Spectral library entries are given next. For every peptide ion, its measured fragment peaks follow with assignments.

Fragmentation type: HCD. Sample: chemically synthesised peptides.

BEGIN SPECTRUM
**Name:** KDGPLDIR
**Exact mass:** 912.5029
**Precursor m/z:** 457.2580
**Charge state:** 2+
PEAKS
112.087, 12% "R-NH3 immonium"
115.087, 8%
116.071, 6%
120.081, 5%
127.087, 4% "GP-CO internal"
129.102, 67%
130.087, 5%
147.113, 6%
155.082, 6% "GP internal"
157.096, 4%
158.092, 14% "y1-NH3"
171.113, 11%
175.119, 82% "y1"
183.150, 4%
199.107, 4%
209.092, 7%
226.119, 10% "b2-H2O"
227.102, 7% "b2-NH3"
239.150, 5%
244.129, 6% "b2"
259.140, 7%
270.108, 7% "DGP internal"
271.176, 6% "y2-NH3"
276.167, 7%
288.203, 75% "y2"
296.171, 7%
305.725, 5%
326.170, 9% "PLD internal"
383.192, 10% "DGPL internal"
389.250, 11%
392.244, 5%
395.241, 5%
400.759, 10%
403.230, 11% "y3"
409.256, 6%
413.253, 4%
426.282, 14%
435.288, 14%
448.301, 12%
448.792, 24%
488.319, 27%
497.355, 6%
508.328, 5%
516.313, 8% "y4"
525.353, 8%
610.450, 7%
613.366, 14% "y5"
627.395, 22%
638.439, 11%
653.363, 6% "y6-NH3"
670.388, 100% "y6"
695.466, 8%
711.490, 10%
721.470, 9%
726.462, 11%
739.483, 11%
740.479, 15%
741.470, 5%
756.508, 4%
757.496, 12%
767.406, 8% "y7-H2O"
768.388, 6% "y7-NH3"
783.483, 85%
785.415, 48% "y7"
END SPECTRUM
Probability: 0.99

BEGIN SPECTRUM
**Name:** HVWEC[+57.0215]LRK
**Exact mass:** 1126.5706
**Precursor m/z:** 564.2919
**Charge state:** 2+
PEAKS
110.071, 27% "H immonium"
120.080, 3%
129.092, 3%
129.102, 46% "y1-H2O"
130.086, 8% "y1-NH3"
136.075, 7%
138.066, 3%
147.113, 15% "y1"
164.119, 3%
175.119, 12%
188.725, 3%
209.139, 66% "a2"
216.135, 7%
226.117, 3%
237.134, 49% "b2"
240.132, 3%
244.165, 3%
405.202, 3% "b3-H2O"
423.213, 4% "b3"
444.212, 3%
446.232, 4% "y6++"
478.269, 9%
490.233, 3%
495.763, 4% "y7++"
500.240, 16%
500.749, 10%
510.268, 9%
511.255, 3%
519.250, 3%
522.257, 3%
531.749, 3%
532.255, 4%
532.766, 5%
534.772, 5%
541.261, 3%
541.795, 4%
546.279, 6%
554.779, 6%
555.262, 6%
555.785, 9% "p-NH3++"
556.279, 5%
576.322, 7% "y4"
616.310, 3%
677.328, 3%
678.312, 3%
686.356, 5%
687.344, 3%
705.369, 10% "y5"
737.142, 3%
745.356, 4%
763.354, 19%
799.418, 3%
841.636, 3%
862.427, 4%
874.424, 5% "y6-NH3"
881.423, 3%
891.450, 100% "y6"
899.443, 3%
912.524, 7%
927.451, 3%
990.523, 23% "y7"
991.507, 8%
1000.500, 4%
1109.208, 3%
END SPECTRUM
Probability: 0.99

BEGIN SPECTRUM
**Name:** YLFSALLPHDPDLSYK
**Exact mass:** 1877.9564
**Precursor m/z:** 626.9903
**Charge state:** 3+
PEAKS
110.071, 7% "H immonium"
120.080, 20% "F immonium"
129.101, 8% "y1-H2O"
136.075, 45% "Y immonium"
147.112, 9% "y1"
147.409, 8%
147.421, 9%
147.426, 9%
147.451, 6%
171.112, 7%
177.102, 9%
199.180, 13%
227.174, 7%
243.116, 43%
249.159, 81% "a2"
252.595, 6%
272.160, 9% "SAL internal"
277.154, 45% "b2"
286.140, 6%
294.618, 6%
340.461, 6%
388.879, 6%
435.737, 6%
503.314, 7%
504.317, 7%
510.294, 7% "y4"
526.287, 16%
532.311, 16%
536.256, 33% "y9++"
558.776, 14%
559.277, 97%
559.735, 9%
563.460, 7%
581.601, 7%
592.804, 9% "y10++"
593.300, 11% "y10++ M+1"
621.663, 6%
667.890, 48%
684.860, 21% "y12++"
691.737, 7%
722.367, 14% "y6"
723.382, 7%
724.434, 21%
728.374, 39% "y13++"
765.021, 9%
765.351, 16%
767.368, 13%
773.566, 8%
781.452, 12%
782.442, 10%
801.909, 74% "y14++"
802.410, 100% "y14++ M+1"
817.913, 13%
818.421, 57%
838.477, 24%
839.708, 6%
858.953, 11%
882.954, 8%
1012.536, 8%
1028.477, 13%
1071.509, 39% "y9"
1106.950, 6%
1709.770, 7%
1811.000, 6%
END SPECTRUM
Probability: 0.99

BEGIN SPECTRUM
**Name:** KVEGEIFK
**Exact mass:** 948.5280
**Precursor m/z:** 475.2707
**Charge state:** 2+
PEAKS
120.081, 7% "F immonium"
129.102, 61% "y1-H2O"
130.086, 6% "y1-NH3"
147.113, 18% "y1"
183.149, 10%
200.175, 1% "a2"
210.160, 3% "b2-H2O"
211.144, 5% "b2-NH3"
213.123, 1%
228.170, 6% "b2"
276.170, 3% "y2-H2O"
294.181, 17% "y2"
300.155, 1% "GEI internal"
316.113, 3% "EGE internal"
339.202, 1% "b3-H2O"
340.186, 2% "b3-NH3"
357.214, 3% "b3"
401.202, 1%
407.266, 7% "y3"
415.184, 3% "VEGE internal"
429.198, 3% "EGEI internal"
457.751, 3%
466.265, 4% "p-H2O++"
466.758, 100% "p-NH3++"
500.272, 1%
526.252, 4% "b5-NH3"
528.258, 2%
543.277, 5% "b5"
576.265, 3%
593.329, 14% "y5"
628.366, 3% "a6"
639.334, 4% "b6-NH3"
656.360, 15% "b6"
675.334, 1%
704.357, 7% "y6-H2O"
722.371, 66% "y6"
775.435, 4% "a7"
786.404, 2% "b7-NH3"
803.429, 15% "b7"
821.440, 66% "y7"
831.421, 3%
END SPECTRUM
Probability: 0.99

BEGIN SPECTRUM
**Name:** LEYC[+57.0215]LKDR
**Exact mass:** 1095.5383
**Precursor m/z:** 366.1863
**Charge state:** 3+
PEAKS
112.087, 4% "R-NH3 immonium"
116.017, 3%
116.071, 3%
119.049, 4%
129.102, 27%
133.043, 44% "C(cam) immonium"
136.076, 100% "Y immonium"
155.118, 2%
157.109, 2% "y1-H2O"
158.092, 4% "y1-NH3"
175.119, 74% "y1"
181.097, 23%
201.107, 2%
202.086, 9%
207.112, 6%
215.139, 17% "a2"
220.097, 7%
226.119, 2%
229.100, 4%
230.112, 2%
242.186, 5% "LK internal"
243.134, 3% "b2"
244.129, 3% "KD internal"
246.127, 28% "C[+57.0215]L-CO internal"
247.107, 41%
255.109, 2%
261.155, 2%
265.118, 43%
266.166, 2% "y4++"
273.119, 7% "y2-NH3"
274.121, 7% "C[+57.0215]L internal"
275.101, 9%
290.146, 24% "y2"
292.128, 4%
293.109, 2%
296.106, 3% "YC[+57.0215]-CO internal"
307.073, 3%
324.101, 7% "YC[+57.0215] internal"
337.176, 5% "y5-H2O++"
337.668, 8% "y5-NH3++"
340.197, 2%
344.124, 3%
346.181, 20% "y5++"
357.214, 2% "LKD internal"
358.209, 4%
384.186, 4%
400.232, 2% "y3-H2O"
401.214, 13% "y3-NH3"
418.241, 55% "y3"
427.713, 5% "y6++"
430.241, 2%
435.133, 10% "EYC[+57.0215]-H2O internal"
453.143, 2% "EYC[+57.0215] internal"
483.228, 3% "y7-H2O++"
500.217, 2%
514.298, 8% "y4-NH3"
517.243, 4% "C[+57.0215]LKD internal"
531.325, 62% "y4"
600.344, 5%
657.305, 2%
673.347, 2% "y5-H2O"
674.330, 13% "y5-NH3"
691.355, 59% "y5"
854.420, 3% "y6"
END SPECTRUM
Probability: 0.99

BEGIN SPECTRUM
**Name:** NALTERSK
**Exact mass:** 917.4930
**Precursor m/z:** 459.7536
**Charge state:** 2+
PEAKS
120.080, 4%
129.101, 5% "y1-H2O"
141.065, 6%
147.112, 2% "y1"
157.133, 2% "AL-CO internal"
158.092, 45% "a2"
169.059, 2% "b2-NH3"
175.119, 2%
185.128, 2% "AL internal"
186.087, 49% "b2"
189.128, 2%
205.121, 3%
215.138, 2% "LT internal"
228.741, 1%
234.145, 3% "y2"
243.117, 3%
253.087, 2%
254.150, 3%
267.149, 8%
271.175, 3% "a3"
281.159, 2% "b3-H2O"
282.144, 3% "b3-NH3"
295.143, 2%
299.136, 2%
299.171, 26% "b3"
313.154, 2%
359.465, 2%
367.213, 28% "y6++"
383.193, 2% "b4-NH3"
387.202, 2%
390.245, 6% "y3"
393.725, 3% "y7-H2O++"
398.719, 3%
400.218, 4% "b4"
402.732, 32% "y7++"
407.723, 22%
420.218, 2%
420.731, 3%
429.231, 2%
433.722, 3%
434.226, 3%
437.243, 3%
441.741, 2%
442.236, 13%
443.227, 2%
450.748, 18% "p-H2O++"
451.242, 51% "p-NH3++"
492.238, 3%
519.288, 15% "y4"
533.352, 2%
602.326, 6% "y5-H2O"
603.320, 4%
605.323, 3%
620.336, 100% "y5"
698.418, 2%
715.409, 5% "y6-H2O"
716.402, 2%
733.419, 86% "y6"
772.380, 3%
788.389, 3%
790.404, 4%
791.417, 2%
804.461, 7% "y7"
814.440, 10%
END SPECTRUM
Probability: 0.99